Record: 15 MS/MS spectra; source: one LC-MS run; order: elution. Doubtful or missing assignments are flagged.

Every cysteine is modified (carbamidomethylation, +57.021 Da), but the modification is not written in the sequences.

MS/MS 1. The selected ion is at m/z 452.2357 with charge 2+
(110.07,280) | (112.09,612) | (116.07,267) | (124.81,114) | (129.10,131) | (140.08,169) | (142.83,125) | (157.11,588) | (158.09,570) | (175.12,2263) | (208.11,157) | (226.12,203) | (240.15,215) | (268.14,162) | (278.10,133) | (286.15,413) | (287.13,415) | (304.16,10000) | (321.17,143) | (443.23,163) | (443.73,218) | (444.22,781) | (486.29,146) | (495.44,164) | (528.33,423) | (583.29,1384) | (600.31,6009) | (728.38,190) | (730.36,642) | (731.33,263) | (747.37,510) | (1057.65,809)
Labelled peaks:
- R-17 immonium, 112.09
- y1-18, 157.11
- y1-17, 158.09
- y1, 175.12
- b2-17, 268.14
- y2-18, 286.15
- y2-17, 287.13
- y2, 304.16
- prec-18^2+, 443.23
- prec-17^2+, 443.73
- b5-17, 583.29
- b5, 600.31
- y6, 747.37
Plausible peptides:
1. RQVTDER, low
2. RQSIN(+0.98)ER, very low
Measured neutral mass: 902.457 Da

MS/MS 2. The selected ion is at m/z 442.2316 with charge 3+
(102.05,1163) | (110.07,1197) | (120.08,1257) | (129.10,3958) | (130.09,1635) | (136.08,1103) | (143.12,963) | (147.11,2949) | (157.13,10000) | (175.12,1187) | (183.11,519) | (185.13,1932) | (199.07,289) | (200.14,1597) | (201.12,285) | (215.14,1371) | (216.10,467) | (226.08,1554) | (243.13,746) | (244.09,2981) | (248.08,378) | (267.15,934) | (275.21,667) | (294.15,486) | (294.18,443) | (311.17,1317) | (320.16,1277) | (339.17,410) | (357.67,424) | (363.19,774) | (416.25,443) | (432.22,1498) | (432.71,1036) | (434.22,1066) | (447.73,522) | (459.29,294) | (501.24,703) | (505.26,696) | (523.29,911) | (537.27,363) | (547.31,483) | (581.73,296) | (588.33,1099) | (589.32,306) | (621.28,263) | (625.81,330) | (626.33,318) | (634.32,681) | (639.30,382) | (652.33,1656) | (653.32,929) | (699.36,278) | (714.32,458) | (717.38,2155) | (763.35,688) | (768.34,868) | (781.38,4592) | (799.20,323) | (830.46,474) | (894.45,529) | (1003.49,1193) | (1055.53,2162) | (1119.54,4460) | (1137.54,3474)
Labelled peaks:
- E immonium, 102.05
- y1-18, 129.10
- y1-17, 130.09
- y1, 147.11
- a2, 157.13
- b2, 185.13
- int IE-28, 215.14
- int EN-28, 216.10
- int EN-18, 226.08
- int IE, 243.13
- int EN, 244.09
- y2, 275.21
- y7^2+, 447.73
- y4-64, 459.29
- y4, 523.29
- y5-64, 588.33
- y10^2+, 625.81
- y5-18, 634.32
- y5, 652.33
- b6-17, 653.32
- y6-64, 717.38
- y6-18, 763.35
- y6, 781.38
- y7-64, 830.46
- y7, 894.45
- y9-18, 1119.54
- y9, 1137.54
Plausible peptides:
1. AIENIEETM(+15.99)KK with an M+3 precursor, high
Explained intensity: 65%; Cleavages seen: 8 of 10; Protein match: GH08353p (Dmel\CG14183, Q9VW72); Measured neutral mass: 1323.673 Da (M+3 peak)

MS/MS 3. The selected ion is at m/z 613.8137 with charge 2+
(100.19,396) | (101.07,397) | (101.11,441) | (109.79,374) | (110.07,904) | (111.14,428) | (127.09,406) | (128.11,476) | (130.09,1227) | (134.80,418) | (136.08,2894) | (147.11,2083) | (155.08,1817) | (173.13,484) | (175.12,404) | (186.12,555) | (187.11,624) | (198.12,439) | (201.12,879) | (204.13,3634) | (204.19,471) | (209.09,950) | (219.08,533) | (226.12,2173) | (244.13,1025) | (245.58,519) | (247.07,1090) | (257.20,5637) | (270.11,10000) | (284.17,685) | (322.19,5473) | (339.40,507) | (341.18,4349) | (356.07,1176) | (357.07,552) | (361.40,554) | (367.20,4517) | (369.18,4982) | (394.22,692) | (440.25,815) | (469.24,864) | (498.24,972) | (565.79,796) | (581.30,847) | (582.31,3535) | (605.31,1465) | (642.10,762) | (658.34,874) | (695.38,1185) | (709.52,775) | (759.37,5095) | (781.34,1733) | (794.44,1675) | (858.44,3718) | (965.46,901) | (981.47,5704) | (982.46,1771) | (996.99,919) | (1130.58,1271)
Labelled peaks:
- K immonium, 101.11
- H immonium, 110.07
- a2, 127.09
- y1-17, 130.09
- y1, 147.11
- b2, 155.08
- b3, 270.11
- y2, 284.17
- a4, 341.18
- b4, 369.18
- prec-17^2+, 605.31
- y5, 658.34
- y6-64, 695.38
- y6, 759.37
- y7, 858.44
Plausible peptides:
1. PGDVVTLM(+15.99)NHK, high
Explained intensity: 39%; Cleavages seen: 7 of 10; Protein match: Cytosol aminopeptidase (S-Lap4, Q95R35); Measured neutral mass: 1225.613 Da

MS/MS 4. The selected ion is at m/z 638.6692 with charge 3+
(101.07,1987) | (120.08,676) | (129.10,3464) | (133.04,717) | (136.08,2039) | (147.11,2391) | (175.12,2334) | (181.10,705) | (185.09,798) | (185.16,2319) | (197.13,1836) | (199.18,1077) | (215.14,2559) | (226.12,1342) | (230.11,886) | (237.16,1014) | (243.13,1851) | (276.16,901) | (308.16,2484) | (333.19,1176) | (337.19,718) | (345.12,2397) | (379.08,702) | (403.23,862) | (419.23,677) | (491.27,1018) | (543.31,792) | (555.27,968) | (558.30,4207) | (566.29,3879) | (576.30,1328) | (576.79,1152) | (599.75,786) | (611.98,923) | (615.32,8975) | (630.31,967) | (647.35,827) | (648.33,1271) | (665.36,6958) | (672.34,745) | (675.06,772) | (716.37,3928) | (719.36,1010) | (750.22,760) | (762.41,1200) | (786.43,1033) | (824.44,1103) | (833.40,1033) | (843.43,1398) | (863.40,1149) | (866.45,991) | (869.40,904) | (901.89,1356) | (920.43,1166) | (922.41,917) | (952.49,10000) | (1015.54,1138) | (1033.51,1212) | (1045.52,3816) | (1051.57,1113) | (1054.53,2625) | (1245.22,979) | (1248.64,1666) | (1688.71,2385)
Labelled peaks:
- Q immonium, 101.07
- y1-18, 129.10
- y1, 147.11
- b2, 197.13
- int AAS, 230.11
- y2, 333.19
- int PPAA, 337.19
- y4, 558.30
- b8-18, 647.35
- b8, 665.36
- b9, 762.41
- y9, 1054.53
- y11, 1248.64
Plausible peptides:
1. VPPAAASAPPPAQAEPQWK with an M+1 precursor, fairly high
Explained intensity: 26%; Cleavages seen: 7 of 18; Protein match: inositol-phosphate phosphatase (Dmel\CG9389, Q9VP62); Measured neutral mass: 1912.986 Da (M+1 peak)

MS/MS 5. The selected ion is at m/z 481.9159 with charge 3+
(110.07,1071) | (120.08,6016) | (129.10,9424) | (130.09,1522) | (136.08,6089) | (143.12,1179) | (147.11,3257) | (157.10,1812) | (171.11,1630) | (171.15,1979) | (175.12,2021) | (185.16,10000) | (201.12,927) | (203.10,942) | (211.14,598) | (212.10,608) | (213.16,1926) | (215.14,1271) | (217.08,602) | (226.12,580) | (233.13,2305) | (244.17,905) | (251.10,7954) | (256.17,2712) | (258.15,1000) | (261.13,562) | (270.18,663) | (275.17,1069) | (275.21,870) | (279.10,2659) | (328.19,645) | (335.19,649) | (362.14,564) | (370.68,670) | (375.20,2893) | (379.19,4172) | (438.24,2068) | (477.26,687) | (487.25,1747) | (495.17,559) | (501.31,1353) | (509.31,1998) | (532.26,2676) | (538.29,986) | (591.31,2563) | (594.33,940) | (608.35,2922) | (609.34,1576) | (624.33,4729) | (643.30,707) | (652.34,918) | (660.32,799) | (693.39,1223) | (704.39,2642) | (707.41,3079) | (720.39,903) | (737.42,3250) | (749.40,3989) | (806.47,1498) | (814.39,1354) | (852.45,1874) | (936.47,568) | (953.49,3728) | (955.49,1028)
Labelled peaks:
- F immonium, 120.08
- y1-18, 129.10
- y1-17, 130.09
- Y immonium, 136.08
- y1, 147.11
- a2, 185.16
- b2, 213.16
- y2, 275.21
- b3, 328.19
- int DYTD, 495.17
- y4, 509.31
- y5, 624.33
- y6-17, 720.39
- y6, 737.42
- y7, 852.45
- y8-17, 936.47
- y8, 953.49
Plausible peptides:
1. LVDYTDIN(+0.98)SFKK, high
Explained intensity: 42%; Cleavages seen: 9 of 11; Protein match: Male fertility factor kl5 (kl-5, Q5LJN5); Measured neutral mass: 1442.726 Da

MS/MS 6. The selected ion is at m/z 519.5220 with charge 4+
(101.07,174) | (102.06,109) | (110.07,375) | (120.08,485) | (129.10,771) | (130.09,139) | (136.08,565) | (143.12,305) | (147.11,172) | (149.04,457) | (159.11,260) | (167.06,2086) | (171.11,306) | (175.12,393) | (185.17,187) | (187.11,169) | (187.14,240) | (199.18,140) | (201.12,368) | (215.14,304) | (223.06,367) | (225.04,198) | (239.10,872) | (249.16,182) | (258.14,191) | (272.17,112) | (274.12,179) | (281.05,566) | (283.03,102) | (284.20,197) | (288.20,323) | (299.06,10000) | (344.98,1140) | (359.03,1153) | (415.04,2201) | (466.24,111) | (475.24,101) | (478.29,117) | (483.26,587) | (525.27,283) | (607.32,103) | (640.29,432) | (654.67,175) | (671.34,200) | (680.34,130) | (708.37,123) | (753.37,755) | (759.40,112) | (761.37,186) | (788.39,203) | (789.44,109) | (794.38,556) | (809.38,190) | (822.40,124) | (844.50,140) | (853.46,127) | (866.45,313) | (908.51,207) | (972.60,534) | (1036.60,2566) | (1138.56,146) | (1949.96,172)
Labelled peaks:
- Q immonium, 101.07
- E immonium, 102.06
- H immonium, 110.07
- y1, 175.12
- b2, 201.12
- y2, 272.17
- y4-17, 466.24
- y4, 483.26
- y17^3+, 654.67
- y6, 671.34
- y14^2+, 788.39
- b7, 809.38
Plausible peptides:
1. ISWIHN(+0.98)GKPIEQSTPNPR, fairly high
Explained intensity: 9%; Cleavages seen: 8 of 17; Measured neutral mass: 2074.059 Da

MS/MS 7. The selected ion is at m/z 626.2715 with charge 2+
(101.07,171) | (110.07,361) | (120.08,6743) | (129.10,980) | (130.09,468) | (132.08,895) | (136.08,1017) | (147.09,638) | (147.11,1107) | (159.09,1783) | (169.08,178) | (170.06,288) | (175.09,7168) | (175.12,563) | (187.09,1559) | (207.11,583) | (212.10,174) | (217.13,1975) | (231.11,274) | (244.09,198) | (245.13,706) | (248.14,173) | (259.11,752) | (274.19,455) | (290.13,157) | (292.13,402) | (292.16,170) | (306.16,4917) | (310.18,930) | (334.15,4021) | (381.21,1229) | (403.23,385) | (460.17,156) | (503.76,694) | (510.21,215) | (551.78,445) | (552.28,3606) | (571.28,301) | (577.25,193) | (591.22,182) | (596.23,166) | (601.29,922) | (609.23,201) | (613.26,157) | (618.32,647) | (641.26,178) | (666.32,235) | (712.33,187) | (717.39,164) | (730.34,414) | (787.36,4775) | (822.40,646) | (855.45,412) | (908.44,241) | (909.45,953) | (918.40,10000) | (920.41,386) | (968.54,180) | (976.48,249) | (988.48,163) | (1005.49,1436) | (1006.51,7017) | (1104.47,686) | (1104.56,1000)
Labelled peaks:
- F immonium, 120.08
- y1-18, 129.10
- y1-17, 130.09
- Y immonium, 136.08
- y1, 147.11
- W immonium, 159.09
- int GEG, 244.09
- int GYA, 292.13
- y2-18, 292.16
- a2, 306.16
- y2, 310.18
- b2, 334.15
- y3, 381.21
- y5, 601.29
- y6-18, 712.33
- y6, 730.34
- y7, 787.36
- y8, 918.40
- y9, 1104.47
Plausible peptides:
1. FWMGEGYAYK, fairly high
Explained intensity: 52%; Cleavages seen: 8 of 9; Protein match: RING-type E3 ubiquitin transferase (Kpc1, Q9VFC4); Measured neutral mass: 1250.528 Da

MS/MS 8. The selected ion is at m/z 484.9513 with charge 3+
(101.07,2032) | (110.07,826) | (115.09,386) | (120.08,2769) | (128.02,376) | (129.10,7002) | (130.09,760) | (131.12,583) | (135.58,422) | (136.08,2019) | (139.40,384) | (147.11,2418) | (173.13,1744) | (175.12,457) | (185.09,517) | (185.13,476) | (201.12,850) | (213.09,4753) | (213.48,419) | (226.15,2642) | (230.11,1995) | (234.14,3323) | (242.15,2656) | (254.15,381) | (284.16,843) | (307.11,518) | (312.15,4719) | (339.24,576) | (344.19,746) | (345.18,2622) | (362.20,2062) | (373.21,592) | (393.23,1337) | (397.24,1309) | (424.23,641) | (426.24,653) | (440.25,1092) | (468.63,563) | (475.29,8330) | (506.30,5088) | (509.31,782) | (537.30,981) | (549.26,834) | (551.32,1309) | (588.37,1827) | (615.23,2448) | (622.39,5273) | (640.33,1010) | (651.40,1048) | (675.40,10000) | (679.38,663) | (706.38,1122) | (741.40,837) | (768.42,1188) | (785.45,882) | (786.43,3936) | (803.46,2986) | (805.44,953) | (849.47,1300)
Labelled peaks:
- Q immonium, 101.07
- y1-18, 129.10
- y1-17, 130.09
- y1, 147.11
- int SI-28, 173.13
- int PD-28, 185.09
- int SI, 201.12
- int PD, 213.09
- b2, 226.15
- y2, 234.14
- int LQ, 242.15
- int PDV, 312.15
- y3-18, 344.19
- y3-17, 345.18
- y3, 362.20
- y7-18^2+, 393.23
- b8-18^2+, 424.23
- int KPDV, 440.25
- y4, 475.29
- a5, 509.31
- b5, 537.30
- y5, 588.37
- int PDVLQS, 640.33
- y6, 675.40
- y7-18, 785.45
- y7-17, 786.43
- y7, 803.46
Plausible peptides:
1. PKPDVLQSILQSK, high
Explained intensity: 65%; Cleavages seen: 9 of 12; Protein match: Dynein axonemal heavy chain 7 (Dhc36C, A0A6H2EJG3); Measured neutral mass: 1451.832 Da

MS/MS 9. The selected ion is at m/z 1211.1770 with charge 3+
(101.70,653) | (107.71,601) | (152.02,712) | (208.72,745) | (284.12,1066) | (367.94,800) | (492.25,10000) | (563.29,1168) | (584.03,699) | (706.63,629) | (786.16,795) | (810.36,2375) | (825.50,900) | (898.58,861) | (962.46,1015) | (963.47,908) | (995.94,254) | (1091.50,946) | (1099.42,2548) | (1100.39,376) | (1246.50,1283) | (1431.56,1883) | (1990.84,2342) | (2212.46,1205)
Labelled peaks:
- int PEG, 284.12
- y4, 492.25
- y5, 563.29
- y7, 810.36
- y17^2+, 995.94
- y9, 1099.42
- y10, 1246.50
- y12, 1431.56
- y17, 1990.84
Plausible peptides:
1. GAAGHPATWIEQCTCPEGYLGQFCESCAPGYR with an M+1 precursor, low
2. GAAGHPATWIEQ(+0.98)CTCPEGYLGQFCESCAPGYR, very low
A deamidated peptide is hard to tell from a heavier isotope of the unmodified one.
Measured neutral mass: 3630.509 Da (M+1 peak)

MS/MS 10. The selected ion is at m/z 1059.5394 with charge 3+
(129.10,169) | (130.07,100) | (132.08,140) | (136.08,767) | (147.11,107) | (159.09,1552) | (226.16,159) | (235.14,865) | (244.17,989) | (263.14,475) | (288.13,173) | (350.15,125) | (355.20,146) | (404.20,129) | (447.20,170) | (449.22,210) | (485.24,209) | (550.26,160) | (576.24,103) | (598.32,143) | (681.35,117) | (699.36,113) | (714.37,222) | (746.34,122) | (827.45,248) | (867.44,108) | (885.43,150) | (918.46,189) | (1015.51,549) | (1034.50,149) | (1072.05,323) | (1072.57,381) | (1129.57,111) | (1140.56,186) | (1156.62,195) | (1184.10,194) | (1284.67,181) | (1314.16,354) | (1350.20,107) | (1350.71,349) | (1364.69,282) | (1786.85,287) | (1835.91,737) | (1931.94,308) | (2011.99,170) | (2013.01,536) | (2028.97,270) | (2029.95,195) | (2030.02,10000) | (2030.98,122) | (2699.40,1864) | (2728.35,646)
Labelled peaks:
- y1-18, 129.10
- Y immonium, 136.08
- y1, 147.11
- W immonium, 159.09
- y2-18, 226.16
- a2, 235.14
- y2, 244.17
- b2, 263.14
- int WT, 288.13
- int YW, 350.15
- y3-18, 355.20
- int PPHD, 447.20
- b3, 449.22
- b4, 550.26
- int PPHDE, 576.24
- y6, 714.37
- y7, 827.45
- y16^2+, 918.46
- y18^2+, 1015.51
- b9, 1034.50
- y19^2+, 1072.05
- b10-18, 1129.57
- y10, 1156.62
- y21-17^2+, 1184.10
- y11, 1284.67
- y24^2+, 1314.16
- y25^2+, 1364.69
- y16, 1835.91
- y18-18, 2011.99
- y18-17, 2013.01
- y18, 2030.02
- y25, 2728.35
Plausible peptides:
1. VYWTN(+0.98)GAQIIPPHDEGIQESILNNLEPK, fairly high
Explained intensity: 80%; Cleavages seen: 12 of 27; Protein match: AT28824p (Pgm2a, Q86NU8); Measured neutral mass: 3175.596 Da

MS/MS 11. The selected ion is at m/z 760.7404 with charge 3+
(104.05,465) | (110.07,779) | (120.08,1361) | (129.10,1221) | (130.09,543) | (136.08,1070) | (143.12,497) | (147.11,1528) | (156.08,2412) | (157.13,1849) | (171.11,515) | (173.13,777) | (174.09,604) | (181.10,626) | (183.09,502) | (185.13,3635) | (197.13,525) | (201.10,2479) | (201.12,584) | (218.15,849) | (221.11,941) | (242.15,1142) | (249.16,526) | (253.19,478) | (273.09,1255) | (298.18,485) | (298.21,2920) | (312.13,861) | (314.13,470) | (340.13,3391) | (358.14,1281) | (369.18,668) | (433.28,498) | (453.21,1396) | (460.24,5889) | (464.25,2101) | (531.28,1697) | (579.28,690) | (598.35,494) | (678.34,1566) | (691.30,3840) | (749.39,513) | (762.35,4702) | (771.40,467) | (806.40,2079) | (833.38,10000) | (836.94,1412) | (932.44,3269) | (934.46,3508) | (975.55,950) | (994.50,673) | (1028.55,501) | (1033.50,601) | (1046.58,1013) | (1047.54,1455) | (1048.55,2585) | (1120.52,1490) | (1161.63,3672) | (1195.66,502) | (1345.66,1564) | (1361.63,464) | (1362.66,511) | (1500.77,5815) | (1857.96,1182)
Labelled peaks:
- y1-18, 129.10
- y1-17, 130.09
- Y immonium, 136.08
- int GI-28, 143.12
- y1, 147.11
- a2, 157.13
- int GI, 171.11
- int LS-28, 173.13
- b2, 185.13
- int LS, 201.12
- int GAL, 242.15
- b3, 298.21
- int PSE, 314.13
- y4, 460.24
- y5, 531.28
- y6, 691.30
- y7, 762.35
- y8, 833.38
- y9, 932.44
- b10, 975.55
- y10, 1033.50
- b11, 1046.58
- y11, 1120.52
Plausible peptides:
1. ALLYTSGIVGALSTVAACAPSEK with an M+1 precursor, high
Explained intensity: 48%; Cleavages seen: 13 of 22; Protein match: AT14090p (Mics1, Q8T8Z4); Measured neutral mass: 2279.199 Da (M+1 peak)

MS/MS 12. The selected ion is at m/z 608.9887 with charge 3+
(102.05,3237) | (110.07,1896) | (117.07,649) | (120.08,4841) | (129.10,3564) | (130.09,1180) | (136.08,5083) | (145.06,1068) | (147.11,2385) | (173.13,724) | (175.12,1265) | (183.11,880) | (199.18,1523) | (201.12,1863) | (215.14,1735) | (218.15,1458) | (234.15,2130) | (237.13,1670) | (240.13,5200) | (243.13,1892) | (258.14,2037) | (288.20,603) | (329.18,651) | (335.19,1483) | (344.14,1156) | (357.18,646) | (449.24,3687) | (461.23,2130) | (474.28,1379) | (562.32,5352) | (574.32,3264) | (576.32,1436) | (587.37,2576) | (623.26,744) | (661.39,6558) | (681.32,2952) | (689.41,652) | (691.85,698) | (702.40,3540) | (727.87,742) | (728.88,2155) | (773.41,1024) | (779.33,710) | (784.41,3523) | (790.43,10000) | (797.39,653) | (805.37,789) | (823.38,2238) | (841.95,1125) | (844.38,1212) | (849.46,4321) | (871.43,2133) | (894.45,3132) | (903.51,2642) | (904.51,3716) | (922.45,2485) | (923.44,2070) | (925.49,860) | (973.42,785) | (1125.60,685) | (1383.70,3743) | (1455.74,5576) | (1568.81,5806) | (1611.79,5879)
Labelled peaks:
- E immonium, 102.05
- a2, 117.07
- y1-18, 129.10
- y1-17, 130.09
- b2, 145.06
- y1, 147.11
- y2, 234.15
- b3-18, 240.13
- b3, 258.14
- y3, 335.19
- y4, 449.24
- y5, 562.32
- b6, 623.26
- y6, 661.39
- y13^2+, 727.87
- y7-17, 773.41
- y14^2+, 784.41
- y7, 790.43
- b8-18, 805.37
- b8, 823.38
- a9, 894.45
- y8, 903.51
- b9, 922.45
Plausible peptides:
1. GSLLDDVTVIEVLNTSK and a sodium ion in place of a proton (+21.982 Da), position not fixed by the fragments, fairly high
Protein match: Male fertility factor kl3 (kl-3, A8Y5B7); Measured neutral mass: 1823.944 Da

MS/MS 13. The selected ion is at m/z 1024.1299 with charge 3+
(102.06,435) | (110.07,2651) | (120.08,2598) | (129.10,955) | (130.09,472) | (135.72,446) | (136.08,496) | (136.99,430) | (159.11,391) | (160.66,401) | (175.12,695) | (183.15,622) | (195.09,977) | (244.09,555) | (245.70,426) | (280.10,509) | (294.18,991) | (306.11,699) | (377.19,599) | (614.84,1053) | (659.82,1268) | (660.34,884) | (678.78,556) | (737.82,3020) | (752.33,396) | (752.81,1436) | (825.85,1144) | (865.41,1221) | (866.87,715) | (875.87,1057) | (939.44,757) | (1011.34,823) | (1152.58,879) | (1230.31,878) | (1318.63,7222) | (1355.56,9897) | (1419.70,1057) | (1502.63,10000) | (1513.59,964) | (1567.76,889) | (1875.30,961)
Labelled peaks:
- E immonium, 102.06
- H immonium, 110.07
- F immonium, 120.08
- y1-18, 129.10
- y1-17, 130.09
- b2, 195.09
- int EN, 244.09
- y2, 294.18
- b4-18, 377.19
- y10^2+, 659.82
- b7, 865.41
- b14-18^2+, 866.87
- b14^2+, 875.87
- y10, 1318.63
- b11, 1355.56
- y11, 1419.70
- b12, 1502.63
Plausible peptides:
1. HGVTFWHCSENFFTPLDQWQQEFK with an M+2 precursor, fairly high
Explained intensity: 68%; Cleavages seen: 7 of 23; Protein match: Dynein heavy chain at 16F (Dhc16F, Q9VWZ3); Measured neutral mass: 3069.368 Da (M+2 peak)

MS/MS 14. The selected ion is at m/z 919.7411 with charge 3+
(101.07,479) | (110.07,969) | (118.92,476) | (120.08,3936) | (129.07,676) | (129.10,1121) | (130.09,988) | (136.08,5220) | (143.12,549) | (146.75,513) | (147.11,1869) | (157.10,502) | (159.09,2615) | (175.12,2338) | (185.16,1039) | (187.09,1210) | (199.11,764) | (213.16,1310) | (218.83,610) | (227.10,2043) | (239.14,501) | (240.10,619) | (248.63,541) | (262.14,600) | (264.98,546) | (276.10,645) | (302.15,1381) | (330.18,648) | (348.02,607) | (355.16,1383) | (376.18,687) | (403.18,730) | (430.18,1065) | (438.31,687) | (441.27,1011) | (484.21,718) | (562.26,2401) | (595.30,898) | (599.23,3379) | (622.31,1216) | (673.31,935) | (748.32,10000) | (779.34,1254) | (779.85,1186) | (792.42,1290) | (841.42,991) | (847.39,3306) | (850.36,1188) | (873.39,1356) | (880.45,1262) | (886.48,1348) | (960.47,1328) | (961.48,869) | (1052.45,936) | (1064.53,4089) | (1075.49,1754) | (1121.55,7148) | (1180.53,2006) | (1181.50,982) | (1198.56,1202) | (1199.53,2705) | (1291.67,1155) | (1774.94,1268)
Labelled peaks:
- Q immonium, 101.07
- F immonium, 120.08
- y1-18, 129.10
- y1-17, 130.09
- Y immonium, 136.08
- y1, 147.11
- int VG, 157.10
- W immonium, 159.09
- int LV-28, 185.16
- int PE-28, 199.11
- int LV, 213.16
- int PE, 227.10
- y2, 262.14
- int PEQ, 355.16
- y3, 376.18
- b4, 430.18
- int PEQE, 484.21
- y4, 562.26
- b5-17, 599.23
- y6, 748.32
- y13^2+, 779.85
- y7, 847.39
- b7, 850.36
- y8, 960.47
- b9, 1052.45
- y9, 1075.49
- b10-18, 1181.50
- b10, 1199.53
Plausible peptides:
1. AWN(+0.98)GWYATTFPEQEDLVGEWNDK, fairly high
Explained intensity: 56%; Cleavages seen: 12 of 22; Measured neutral mass: 2756.201 Da

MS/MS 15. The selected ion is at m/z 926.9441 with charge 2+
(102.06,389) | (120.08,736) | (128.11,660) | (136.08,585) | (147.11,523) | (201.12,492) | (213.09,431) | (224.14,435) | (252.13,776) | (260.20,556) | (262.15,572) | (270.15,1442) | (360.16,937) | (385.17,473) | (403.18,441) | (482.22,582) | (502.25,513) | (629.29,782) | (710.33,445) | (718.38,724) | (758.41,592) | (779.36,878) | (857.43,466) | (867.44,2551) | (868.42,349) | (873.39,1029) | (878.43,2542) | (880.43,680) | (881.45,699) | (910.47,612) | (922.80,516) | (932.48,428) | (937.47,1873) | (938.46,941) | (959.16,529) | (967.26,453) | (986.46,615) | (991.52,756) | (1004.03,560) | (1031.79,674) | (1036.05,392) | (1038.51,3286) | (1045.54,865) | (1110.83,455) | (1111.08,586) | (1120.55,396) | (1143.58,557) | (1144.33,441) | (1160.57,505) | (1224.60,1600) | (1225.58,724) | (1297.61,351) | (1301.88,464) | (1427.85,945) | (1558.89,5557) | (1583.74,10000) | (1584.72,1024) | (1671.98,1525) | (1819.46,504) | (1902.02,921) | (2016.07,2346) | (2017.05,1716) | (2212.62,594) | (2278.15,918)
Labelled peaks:
- F immonium, 120.08
- a1, 128.11
- y1, 147.11
- b2-18, 252.13
- y2, 260.20
- b2, 270.15
- int PDF, 360.16
- b4, 482.22
- b5, 629.29
- y8, 880.43
- y9, 937.47
- y10, 1038.51
- y11, 1224.60
- y14, 1583.74
Plausible peptides:
1. (+42.01)-LNPDFWTGSTM(+15.99)DGILK, fairly high
Explained intensity: 37%; Cleavages seen: 8 of 15; Protein match: MIP05510p (CG12973, Q9VP43); Measured neutral mass: 1851.874 Da

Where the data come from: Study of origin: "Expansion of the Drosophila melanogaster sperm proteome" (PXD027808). The sample is from Drosophila melanogaster. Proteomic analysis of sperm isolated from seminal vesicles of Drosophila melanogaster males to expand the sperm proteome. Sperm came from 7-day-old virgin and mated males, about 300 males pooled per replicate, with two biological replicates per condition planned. Experimental condition: strain: w1118; material: sperm from seminal vesicles; time: 7 days old; medium: cornmeal medium. The protein sample was treated with trypsin for digestion. Tandem mass spectra were obtained on Q Exactive.